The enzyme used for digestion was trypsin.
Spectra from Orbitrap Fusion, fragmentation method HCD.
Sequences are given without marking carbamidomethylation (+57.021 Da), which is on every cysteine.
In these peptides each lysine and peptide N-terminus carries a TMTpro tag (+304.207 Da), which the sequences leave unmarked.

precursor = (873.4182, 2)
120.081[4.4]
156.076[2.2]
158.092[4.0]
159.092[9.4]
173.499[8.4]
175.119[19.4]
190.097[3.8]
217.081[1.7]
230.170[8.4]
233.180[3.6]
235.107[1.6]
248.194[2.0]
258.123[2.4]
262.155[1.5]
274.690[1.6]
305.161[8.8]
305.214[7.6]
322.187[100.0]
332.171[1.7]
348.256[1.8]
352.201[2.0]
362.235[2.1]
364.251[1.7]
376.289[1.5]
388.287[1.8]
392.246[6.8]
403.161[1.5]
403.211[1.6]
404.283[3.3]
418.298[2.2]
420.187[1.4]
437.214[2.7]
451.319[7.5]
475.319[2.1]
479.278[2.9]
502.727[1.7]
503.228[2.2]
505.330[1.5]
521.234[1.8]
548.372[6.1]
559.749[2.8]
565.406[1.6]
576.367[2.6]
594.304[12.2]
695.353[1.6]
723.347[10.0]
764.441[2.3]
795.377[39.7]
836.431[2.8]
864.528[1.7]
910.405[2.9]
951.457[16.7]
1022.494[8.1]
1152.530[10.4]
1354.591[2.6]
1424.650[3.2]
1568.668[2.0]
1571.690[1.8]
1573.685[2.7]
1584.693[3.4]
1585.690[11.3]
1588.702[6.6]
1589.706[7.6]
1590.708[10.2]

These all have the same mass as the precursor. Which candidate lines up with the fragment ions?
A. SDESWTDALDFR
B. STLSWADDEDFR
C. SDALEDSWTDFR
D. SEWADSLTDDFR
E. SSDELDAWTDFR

E
The matched b and y ions number 8 for A, 7 for B, 8 for C, 7 for D and 15 for E.

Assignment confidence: secure
Annotation:
| m/z | ion |
|---|---|
| 120.081 | imm F |
| 158.092 | y1-NH3+ |
| 159.092 | imm W |
| 175.119 | y1+ |
| 217.081 | internal TD |
| 258.123 | internal AW |
| 305.161 | y2-NH3+ |
| 305.214 | intact tag |
| 322.187 | y2+ |
| 364.251 | a1+ |
| 392.246 | b1+ |
| 403.161 | internal WTD |
| 420.187 | y3-NH3+ |
| 437.214 | y3+ |
| 479.278 | b2+ |
| 521.234 | y4-NH3+ |
| 594.304 | b3+ |
| 695.353 | a4+ |
| 723.347 | b4+ |
| 795.377 | y6+ |
| 836.431 | b5+ |
| 910.405 | y7+ |
| 951.457 | b6+ |
| 1022.494 | b7+ |
| 1152.530 | y9+ |
| 1354.591 | y11+ |
| 1424.650 | b10+ |